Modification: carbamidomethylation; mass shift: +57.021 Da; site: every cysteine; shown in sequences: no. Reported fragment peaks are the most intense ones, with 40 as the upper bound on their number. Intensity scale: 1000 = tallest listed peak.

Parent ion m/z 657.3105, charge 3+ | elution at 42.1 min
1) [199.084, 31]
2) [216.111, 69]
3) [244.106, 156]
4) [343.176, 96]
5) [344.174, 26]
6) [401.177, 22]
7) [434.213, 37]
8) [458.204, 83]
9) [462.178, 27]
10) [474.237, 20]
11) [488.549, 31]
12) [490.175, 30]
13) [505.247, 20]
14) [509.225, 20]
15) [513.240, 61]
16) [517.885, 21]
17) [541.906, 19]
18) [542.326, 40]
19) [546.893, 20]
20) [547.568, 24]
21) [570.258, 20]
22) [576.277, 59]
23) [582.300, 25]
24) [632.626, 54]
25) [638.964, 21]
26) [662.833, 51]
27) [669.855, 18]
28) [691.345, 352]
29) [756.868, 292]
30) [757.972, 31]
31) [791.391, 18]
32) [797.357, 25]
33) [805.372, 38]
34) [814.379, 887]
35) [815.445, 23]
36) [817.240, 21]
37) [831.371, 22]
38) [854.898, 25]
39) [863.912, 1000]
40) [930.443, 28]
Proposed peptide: GWVDMGYTIVEREQMR, high, 90%
Mods: none
Precursor mass error: -4.5 ppm
Matched intensity: 84%
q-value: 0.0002
Protein: Portal protein (11, Q9B0B0)
Location: 430-445
Residues whose order the peaks leave open: G1-W2, Y7-I9, V10-E13, Q14-R16
Ions assigned: y3 +QMR 434.213, y7++ 474.237, y10++ +YTI 662.833, y11++ +G 691.345, y12++ +M 756.868, y13++ +D 814.379, y14++ +V 863.912, y14+++ 576.277, b2 +GW 244.106, b3 +V 343.176, b4 +D 458.204, y6-NH3 831.371, y7-NH3 930.443, y13-H2O++ 805.372, y14-H2O++ 854.898, a2 216.111, internal WVD 401.177

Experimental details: The sample derives from Mycobacterium phage Bxb1. Conditions of this sample: material: purified phage particles; extract: SDS lysate, S-trap tryptic digest. The proteins were cleaved with trypsin. Tandem mass spectra were obtained on timsTOF Pro 2.